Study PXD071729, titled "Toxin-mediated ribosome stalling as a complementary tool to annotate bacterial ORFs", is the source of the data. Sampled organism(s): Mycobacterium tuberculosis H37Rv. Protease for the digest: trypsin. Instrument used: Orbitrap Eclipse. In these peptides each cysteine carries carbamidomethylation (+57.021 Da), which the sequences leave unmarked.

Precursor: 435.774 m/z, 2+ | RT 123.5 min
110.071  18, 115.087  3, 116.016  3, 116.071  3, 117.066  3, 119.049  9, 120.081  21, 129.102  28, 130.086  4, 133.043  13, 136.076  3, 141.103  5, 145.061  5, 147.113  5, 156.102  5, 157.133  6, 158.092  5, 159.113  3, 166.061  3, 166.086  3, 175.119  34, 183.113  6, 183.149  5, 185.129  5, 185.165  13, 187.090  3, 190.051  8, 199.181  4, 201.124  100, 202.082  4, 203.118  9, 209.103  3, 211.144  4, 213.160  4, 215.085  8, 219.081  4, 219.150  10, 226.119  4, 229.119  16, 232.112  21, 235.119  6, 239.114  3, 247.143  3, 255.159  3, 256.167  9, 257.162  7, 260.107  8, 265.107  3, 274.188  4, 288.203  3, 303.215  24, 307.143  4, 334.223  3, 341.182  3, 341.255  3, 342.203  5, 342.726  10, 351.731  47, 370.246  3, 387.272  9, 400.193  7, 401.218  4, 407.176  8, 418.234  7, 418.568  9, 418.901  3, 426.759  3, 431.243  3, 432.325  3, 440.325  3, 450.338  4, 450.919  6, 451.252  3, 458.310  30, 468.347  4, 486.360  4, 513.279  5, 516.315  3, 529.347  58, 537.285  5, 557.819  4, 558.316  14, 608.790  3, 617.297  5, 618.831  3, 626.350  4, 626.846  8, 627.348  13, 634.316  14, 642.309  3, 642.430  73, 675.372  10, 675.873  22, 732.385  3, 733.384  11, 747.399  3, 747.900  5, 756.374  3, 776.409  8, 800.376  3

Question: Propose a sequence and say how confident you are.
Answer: DILAALVR - 0.99

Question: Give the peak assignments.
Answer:
* 158.09 = y1-NH3
* 175.12 = y1
* 201.12 = a2
* 229.12 = b2
* 256.17 = LAA internal
* 257.16 = y2-NH3
* 274.19 = y2
* 342.20 = b3
* 370.25 = y3-NH3
* 387.27 = y3
* 458.31 = y4
* 529.35 = y5
* 642.43 = y6

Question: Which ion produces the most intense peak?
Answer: m/z 201.124, ion a2, the first 2 residues (DI), charge 1+, minus CO.